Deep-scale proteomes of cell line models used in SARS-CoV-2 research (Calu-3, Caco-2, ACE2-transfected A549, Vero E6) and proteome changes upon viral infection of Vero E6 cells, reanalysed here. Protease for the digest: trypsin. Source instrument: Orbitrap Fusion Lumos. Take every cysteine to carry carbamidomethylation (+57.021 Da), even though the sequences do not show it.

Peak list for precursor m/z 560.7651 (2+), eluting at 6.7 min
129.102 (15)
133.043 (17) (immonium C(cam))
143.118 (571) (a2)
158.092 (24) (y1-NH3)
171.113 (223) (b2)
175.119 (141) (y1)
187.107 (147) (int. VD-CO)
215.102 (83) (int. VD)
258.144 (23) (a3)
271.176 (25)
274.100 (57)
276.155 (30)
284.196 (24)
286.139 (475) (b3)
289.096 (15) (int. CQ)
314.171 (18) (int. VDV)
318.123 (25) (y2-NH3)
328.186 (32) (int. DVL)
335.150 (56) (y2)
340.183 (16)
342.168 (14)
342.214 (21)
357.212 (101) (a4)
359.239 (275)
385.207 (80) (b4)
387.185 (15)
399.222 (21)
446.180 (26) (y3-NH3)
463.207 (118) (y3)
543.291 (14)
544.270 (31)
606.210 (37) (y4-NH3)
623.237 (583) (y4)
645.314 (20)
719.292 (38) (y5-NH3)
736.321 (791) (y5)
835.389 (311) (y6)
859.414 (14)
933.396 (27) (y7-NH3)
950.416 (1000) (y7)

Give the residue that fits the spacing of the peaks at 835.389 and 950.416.
With a residue mass of 115.027, aspartate (D) matches the gap of 115.027.

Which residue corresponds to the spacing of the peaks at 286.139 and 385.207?
The gap equals 99.068 and corresponds to valine (V), which has a residue mass of 99.068.

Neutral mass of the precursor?
Using (m/z − 1.00728) × 2, the mass is 1119.516 Da.

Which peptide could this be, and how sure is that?
AVDVLCQCR
Probability correct: 0.99
Not ruled out: nothing close

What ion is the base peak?
The peak at m/z 950.416 belongs to y7, i.e. the last 7 residues (DVLCQCR), charge 1+.

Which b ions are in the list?
b2, b3 and b4.

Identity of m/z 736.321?
Identity of m/z 736.321: y5 - the last 5 residues (LCQCR), charge 1+.